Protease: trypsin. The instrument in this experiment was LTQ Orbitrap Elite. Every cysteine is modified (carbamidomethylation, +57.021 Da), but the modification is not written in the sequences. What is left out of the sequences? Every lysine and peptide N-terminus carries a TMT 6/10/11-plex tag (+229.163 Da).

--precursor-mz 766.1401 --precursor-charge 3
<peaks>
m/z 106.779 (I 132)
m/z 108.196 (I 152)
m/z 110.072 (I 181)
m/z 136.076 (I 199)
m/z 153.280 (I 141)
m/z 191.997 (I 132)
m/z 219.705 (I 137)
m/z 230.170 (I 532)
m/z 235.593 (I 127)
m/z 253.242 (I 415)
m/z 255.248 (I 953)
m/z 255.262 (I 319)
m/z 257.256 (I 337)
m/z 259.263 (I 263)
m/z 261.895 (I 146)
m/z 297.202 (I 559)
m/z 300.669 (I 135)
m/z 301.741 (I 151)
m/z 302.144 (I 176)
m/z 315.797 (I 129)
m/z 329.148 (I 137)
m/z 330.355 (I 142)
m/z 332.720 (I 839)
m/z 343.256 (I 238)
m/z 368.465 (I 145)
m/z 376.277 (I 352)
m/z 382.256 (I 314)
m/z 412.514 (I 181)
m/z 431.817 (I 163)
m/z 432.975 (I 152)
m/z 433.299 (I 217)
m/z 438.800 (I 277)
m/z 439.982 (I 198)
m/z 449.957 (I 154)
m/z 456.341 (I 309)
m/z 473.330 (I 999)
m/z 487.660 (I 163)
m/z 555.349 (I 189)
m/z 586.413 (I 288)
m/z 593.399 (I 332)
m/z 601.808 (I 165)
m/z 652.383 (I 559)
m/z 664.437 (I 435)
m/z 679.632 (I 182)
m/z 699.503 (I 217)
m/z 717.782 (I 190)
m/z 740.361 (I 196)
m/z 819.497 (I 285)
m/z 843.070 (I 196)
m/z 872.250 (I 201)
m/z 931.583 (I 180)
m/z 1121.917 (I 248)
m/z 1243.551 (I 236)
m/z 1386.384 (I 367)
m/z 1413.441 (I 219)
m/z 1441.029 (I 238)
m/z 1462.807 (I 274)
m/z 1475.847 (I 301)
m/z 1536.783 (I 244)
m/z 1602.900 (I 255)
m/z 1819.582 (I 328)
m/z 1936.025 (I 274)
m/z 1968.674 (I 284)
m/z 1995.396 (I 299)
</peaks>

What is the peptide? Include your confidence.
ILHAVLTDQTYLLLPK
Reliability: very strong

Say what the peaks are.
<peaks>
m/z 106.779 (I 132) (unassigned)
m/z 108.196 (I 152) (unassigned)
m/z 110.072 (I 181) (imm H)
m/z 136.076 (I 199) (imm Y)
m/z 153.280 (I 141) (unassigned)
m/z 191.997 (I 132) (unassigned)
m/z 219.705 (I 137) (unassigned)
m/z 230.170 (I 532) (intact tag)
m/z 235.593 (I 127) (unassigned)
m/z 253.242 (I 415) (unassigned)
m/z 255.248 (I 953) (unassigned)
m/z 255.262 (I 319) (unassigned)
m/z 257.256 (I 337) (unassigned)
m/z 259.263 (I 263) (unassigned)
m/z 261.895 (I 146) (unassigned)
m/z 297.202 (I 559) (b3²⁺)
m/z 300.669 (I 135) (unassigned)
m/z 301.741 (I 151) (unassigned)
m/z 302.144 (I 176) (unassigned)
m/z 315.797 (I 129) (unassigned)
m/z 329.148 (I 137) (unassigned)
m/z 330.355 (I 142) (unassigned)
m/z 332.720 (I 839) (b4²⁺)
m/z 343.256 (I 238) (b1)
m/z 368.465 (I 145) (unassigned)
m/z 376.277 (I 352) (y1)
m/z 382.256 (I 314) (b5²⁺)
m/z 412.514 (I 181) (unassigned)
m/z 431.817 (I 163) (unassigned)
m/z 432.975 (I 152) (unassigned)
m/z 433.299 (I 217) (unassigned)
m/z 438.800 (I 277) (b6²⁺)
m/z 439.982 (I 198) (unassigned)
m/z 449.957 (I 154) (unassigned)
m/z 456.341 (I 309) (b2)
m/z 473.330 (I 999) (y2)
m/z 487.660 (I 163) (unassigned)
m/z 555.349 (I 189) (unassigned)
m/z 586.413 (I 288) (y3)
m/z 593.399 (I 332) (b3)
m/z 601.808 (I 165) (unassigned)
m/z 652.383 (I 559) (b10-H2O²⁺)
m/z 664.437 (I 435) (b4)
m/z 679.632 (I 182) (unassigned)
m/z 699.503 (I 217) (y4)
m/z 717.782 (I 190) (unassigned)
m/z 740.361 (I 196) (unassigned)
m/z 819.497 (I 285) (unassigned)
m/z 843.070 (I 196) (unassigned)
m/z 872.250 (I 201) (unassigned)
m/z 931.583 (I 180) (unassigned)
m/z 1121.917 (I 248) (unassigned)
m/z 1243.551 (I 236) (unassigned)
m/z 1386.384 (I 367) (unassigned)
m/z 1413.441 (I 219) (unassigned)
m/z 1441.029 (I 238) (unassigned)
m/z 1462.807 (I 274) (unassigned)
m/z 1475.847 (I 301) (unassigned)
m/z 1536.783 (I 244) (unassigned)
m/z 1602.900 (I 255) (unassigned)
m/z 1819.582 (I 328) (unassigned)
m/z 1936.025 (I 274) (unassigned)
m/z 1968.674 (I 284) (unassigned)
m/z 1995.396 (I 299) (unassigned)
</peaks>

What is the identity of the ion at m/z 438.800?
The m/z 438.800 peak is b6²⁺, meaning the first 6 residues (ILHAVL), charge 2+.

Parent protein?
Short chain dehydrogenase/reductase family 16C, member 5a (A0A3Q2DGL0), residues 250 to 265.

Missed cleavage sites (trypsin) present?
No missed sites.

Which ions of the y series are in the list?
y1, y2, y3 and y4.